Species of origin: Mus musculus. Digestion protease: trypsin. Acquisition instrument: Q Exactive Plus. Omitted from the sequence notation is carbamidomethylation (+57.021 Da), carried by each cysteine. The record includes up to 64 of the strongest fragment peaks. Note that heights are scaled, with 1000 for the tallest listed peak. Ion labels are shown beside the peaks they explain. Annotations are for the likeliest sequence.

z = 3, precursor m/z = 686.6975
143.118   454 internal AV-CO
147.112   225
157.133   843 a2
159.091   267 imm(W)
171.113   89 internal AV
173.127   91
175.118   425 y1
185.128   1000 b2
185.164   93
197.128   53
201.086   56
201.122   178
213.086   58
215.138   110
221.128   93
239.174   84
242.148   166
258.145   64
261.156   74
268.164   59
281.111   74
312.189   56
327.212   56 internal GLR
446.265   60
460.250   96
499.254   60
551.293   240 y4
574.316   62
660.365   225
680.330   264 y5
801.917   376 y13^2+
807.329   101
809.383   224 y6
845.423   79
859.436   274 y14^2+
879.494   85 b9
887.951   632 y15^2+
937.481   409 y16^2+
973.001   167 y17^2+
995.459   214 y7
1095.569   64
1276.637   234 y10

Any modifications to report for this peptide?
Yes, specifically deamidation on N5.

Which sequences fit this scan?
1. LAVGN[Deamidated]GLRPAIWEEFTQR | secure, 99%